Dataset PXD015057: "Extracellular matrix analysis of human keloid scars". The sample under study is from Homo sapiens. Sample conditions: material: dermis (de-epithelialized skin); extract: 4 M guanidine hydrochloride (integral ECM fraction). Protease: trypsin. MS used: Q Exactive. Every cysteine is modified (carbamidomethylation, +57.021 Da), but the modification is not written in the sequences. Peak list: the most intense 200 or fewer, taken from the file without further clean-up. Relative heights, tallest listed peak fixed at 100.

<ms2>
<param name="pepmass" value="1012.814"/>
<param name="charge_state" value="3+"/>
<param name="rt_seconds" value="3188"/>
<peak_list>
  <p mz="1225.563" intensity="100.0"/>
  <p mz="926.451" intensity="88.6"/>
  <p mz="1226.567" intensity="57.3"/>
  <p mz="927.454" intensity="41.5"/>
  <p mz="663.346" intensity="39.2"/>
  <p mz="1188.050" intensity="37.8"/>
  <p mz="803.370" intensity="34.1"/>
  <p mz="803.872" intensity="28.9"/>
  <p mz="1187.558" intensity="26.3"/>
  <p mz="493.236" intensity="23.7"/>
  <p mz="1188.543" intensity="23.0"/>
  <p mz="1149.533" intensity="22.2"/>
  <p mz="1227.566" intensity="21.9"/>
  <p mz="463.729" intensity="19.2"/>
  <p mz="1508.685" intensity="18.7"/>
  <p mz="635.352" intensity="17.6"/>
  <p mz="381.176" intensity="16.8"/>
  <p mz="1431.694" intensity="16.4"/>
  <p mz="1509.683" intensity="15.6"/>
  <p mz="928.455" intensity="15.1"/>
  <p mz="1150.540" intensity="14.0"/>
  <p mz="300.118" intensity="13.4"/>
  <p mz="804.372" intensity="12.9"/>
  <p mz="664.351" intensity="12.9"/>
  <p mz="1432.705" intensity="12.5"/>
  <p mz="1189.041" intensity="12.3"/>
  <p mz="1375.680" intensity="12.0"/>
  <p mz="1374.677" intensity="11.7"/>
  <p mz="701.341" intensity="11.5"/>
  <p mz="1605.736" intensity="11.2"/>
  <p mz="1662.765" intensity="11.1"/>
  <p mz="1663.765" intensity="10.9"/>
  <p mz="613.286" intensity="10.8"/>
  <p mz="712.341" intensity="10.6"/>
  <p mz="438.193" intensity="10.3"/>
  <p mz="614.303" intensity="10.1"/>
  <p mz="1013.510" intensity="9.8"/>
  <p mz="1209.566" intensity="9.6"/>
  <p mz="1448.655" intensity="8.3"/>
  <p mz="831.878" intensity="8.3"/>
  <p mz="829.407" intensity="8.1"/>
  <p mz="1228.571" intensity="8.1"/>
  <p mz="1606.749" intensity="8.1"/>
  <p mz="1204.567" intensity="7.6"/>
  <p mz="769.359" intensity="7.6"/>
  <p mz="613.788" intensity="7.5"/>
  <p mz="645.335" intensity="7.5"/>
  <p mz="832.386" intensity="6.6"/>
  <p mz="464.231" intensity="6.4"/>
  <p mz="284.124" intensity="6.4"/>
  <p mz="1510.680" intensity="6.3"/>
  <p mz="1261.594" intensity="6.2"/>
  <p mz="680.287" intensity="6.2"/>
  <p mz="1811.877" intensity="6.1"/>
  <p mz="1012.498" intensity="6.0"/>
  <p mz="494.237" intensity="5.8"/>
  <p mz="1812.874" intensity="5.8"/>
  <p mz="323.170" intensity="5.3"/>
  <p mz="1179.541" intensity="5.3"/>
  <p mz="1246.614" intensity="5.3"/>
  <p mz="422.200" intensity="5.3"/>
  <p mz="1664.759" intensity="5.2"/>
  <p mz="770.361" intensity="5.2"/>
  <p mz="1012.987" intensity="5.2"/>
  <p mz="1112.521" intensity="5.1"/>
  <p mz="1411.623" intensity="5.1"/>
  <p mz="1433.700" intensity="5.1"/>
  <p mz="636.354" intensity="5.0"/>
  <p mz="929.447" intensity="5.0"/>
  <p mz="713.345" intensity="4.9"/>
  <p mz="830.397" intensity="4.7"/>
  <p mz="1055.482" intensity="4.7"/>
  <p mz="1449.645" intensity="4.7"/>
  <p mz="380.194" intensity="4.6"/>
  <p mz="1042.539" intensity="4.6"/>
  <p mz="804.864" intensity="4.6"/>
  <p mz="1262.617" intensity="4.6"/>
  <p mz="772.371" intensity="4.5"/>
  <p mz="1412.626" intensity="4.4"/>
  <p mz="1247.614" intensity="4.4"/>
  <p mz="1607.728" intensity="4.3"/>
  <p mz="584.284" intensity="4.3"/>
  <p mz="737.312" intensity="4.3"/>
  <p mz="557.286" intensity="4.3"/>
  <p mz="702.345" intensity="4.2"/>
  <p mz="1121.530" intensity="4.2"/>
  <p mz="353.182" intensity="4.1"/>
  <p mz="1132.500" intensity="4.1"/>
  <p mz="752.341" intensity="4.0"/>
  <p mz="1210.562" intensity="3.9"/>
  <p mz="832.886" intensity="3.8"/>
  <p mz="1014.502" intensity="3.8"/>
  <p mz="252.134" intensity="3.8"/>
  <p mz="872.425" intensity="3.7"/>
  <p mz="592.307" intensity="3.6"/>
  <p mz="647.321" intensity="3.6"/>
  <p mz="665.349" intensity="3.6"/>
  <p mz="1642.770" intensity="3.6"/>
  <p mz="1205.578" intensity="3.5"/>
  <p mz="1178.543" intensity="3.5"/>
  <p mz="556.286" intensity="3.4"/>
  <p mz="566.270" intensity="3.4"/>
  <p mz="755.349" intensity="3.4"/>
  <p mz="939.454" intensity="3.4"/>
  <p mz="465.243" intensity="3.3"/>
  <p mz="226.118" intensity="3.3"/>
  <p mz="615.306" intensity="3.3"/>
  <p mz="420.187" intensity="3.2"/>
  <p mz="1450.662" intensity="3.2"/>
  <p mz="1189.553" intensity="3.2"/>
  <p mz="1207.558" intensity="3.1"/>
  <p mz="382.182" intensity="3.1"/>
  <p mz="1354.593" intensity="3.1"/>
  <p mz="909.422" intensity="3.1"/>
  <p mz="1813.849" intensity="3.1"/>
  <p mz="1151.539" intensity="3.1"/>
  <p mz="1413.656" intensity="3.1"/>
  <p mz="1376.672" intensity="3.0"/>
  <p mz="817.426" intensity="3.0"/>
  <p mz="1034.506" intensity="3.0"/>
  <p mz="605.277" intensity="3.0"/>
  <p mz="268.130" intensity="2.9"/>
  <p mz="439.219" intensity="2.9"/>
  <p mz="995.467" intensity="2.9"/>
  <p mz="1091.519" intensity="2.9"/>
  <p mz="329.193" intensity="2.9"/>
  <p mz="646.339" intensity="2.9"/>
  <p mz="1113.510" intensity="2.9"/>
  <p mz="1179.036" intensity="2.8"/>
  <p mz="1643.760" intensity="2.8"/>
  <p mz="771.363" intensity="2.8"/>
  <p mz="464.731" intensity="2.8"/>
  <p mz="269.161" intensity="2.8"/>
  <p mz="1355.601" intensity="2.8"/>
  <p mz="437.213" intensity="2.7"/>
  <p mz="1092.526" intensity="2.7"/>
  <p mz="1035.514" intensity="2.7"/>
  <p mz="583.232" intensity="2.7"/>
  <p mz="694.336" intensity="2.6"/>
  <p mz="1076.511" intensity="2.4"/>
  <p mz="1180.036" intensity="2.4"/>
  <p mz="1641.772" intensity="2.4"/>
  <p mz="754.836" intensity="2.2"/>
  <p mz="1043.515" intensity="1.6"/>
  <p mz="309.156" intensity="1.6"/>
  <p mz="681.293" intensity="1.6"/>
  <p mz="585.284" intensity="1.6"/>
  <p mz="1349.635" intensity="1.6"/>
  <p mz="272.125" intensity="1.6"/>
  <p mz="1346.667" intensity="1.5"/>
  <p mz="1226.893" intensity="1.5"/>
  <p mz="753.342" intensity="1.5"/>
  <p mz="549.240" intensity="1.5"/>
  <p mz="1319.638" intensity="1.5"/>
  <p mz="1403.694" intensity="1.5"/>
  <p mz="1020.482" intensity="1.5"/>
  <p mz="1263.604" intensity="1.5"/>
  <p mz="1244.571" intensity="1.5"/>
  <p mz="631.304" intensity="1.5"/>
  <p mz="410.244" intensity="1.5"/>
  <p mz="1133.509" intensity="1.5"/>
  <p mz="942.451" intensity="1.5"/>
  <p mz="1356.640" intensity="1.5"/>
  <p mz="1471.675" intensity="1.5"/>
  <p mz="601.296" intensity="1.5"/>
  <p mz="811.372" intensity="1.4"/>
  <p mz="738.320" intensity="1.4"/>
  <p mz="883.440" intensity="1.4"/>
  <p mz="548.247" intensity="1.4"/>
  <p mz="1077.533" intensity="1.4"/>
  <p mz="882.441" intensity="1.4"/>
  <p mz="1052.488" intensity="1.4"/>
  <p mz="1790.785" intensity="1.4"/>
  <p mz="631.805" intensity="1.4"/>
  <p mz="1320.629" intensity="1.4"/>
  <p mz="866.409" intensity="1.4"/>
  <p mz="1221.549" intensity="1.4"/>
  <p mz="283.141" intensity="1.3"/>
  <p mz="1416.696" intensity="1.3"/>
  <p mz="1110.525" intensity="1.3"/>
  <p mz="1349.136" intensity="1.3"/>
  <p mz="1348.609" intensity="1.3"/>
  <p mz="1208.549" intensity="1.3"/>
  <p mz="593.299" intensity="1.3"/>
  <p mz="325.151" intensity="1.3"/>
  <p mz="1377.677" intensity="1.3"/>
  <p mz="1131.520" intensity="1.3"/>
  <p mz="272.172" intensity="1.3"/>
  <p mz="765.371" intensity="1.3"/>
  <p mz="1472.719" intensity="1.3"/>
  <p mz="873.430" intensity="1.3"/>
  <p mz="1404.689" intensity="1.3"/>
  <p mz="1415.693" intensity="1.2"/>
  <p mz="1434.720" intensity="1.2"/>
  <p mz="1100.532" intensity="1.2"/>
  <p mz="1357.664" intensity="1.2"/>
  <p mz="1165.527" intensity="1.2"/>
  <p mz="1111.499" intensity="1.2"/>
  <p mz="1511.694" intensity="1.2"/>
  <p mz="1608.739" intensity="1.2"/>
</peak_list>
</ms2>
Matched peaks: 272.172 y2, 329.193 y3, 557.286 y5, 614.303 y6, 701.341 y7, 772.371 y8, 829.407 y9, 926.451 y10, 463.729 y10++, 1055.482 y11, 1112.521 y12, 1225.563 y13, 613.286 y13++, 1354.593 y14, 1411.623 y15, 1508.685 y16, 754.836 y16++, 1605.736 y17, 803.370 y17++, 1662.765 y18, 831.878 y18++, 1790.785 y19, 1110.525 y23++, 1187.558 y25++, 1348.609 y29++, 592.307 b7, 663.346 b8, 817.426 b10, 1042.539 b12, 1246.614 b14, 1374.677 b15, 1431.694 b16, 1811.877 b20, 755.349 y8-NH3, 811.372 y9-H2O, 909.422 y10-NH3, 548.247 y12-NH3++, 1207.558 y13-H2O, 1178.543 y25-H2O++, 323.170 b4-H2O, 645.335 b8-H2O, 1357.664 b15-NH3, 635.352 a8, 226.118 int. PQ, 252.134 int. GPP, 268.130 int. P(+15.99)GP, 283.141 int. GPQ, 284.124 int. PGE, 300.118 int. GEP(+15.99), 309.156 int. GPPG, 380.194 int. PGPQ, 381.176 int. PPGE, 422.200 int. P(+15.99)GPPG, 437.213 int. PGPQG, 583.232 int. PGEP(+15.99)GE, 584.284 int. PGPQGF, 382.182 int. PPGE iso1, 464.231 y10++ iso1, 464.731 y10++ iso2, 585.284 int. PGPQGF iso1, 613.788 y13++ iso1, 615.306 y6 iso1, 636.354 a8 iso1, 646.339 b8-H2O iso1, 664.351 b8 iso1, 665.349 b8 iso2, 702.345 y7 iso1, 803.872 y17++ iso1, 804.372 y17++ iso2, 832.386 y18++ iso1, 832.886 y18++ iso2, 927.454 y10 iso1, 928.455 y10 iso2, 1179.036 y25-H2O++ iso1, 1179.541 y25-H2O++ iso2, 1180.036 y25-H2O++ iso3, 1188.050 y25++ iso1, 1188.543 y25++ iso2, 1189.041 y25++ iso3, 1226.567 y13 iso1, 1227.566 y13 iso2, 1228.571 y13 iso3, 1247.614 b14 iso1, 1355.601 y14 iso1, 1375.680 b15 iso1, 1376.672 b15 iso2, 1377.677 b15 iso3, 1412.626 y15 iso1, 1432.705 b16 iso1, 1433.700 b16 iso2, 1509.683 y16 iso1, 1510.680 y16 iso2, 1511.694 y16 iso3, 1606.749 y17 iso1, 1663.765 y18 iso1, 1664.759 y18 iso2, 1812.874 b20 iso1
Shortlist: {"GLP(+15.99)GPPGAPGPQGFQGPPGEP(+15.99)GEPGASGPMGPR": "moderate", "GLPGPP(+15.99)GAPGPQGFQGPPGEP(+15.99)GEPGASGPMGPR": "very weak"}
The doubt is over which residue is modified.
Precursor neutral mass: 3035.420 Da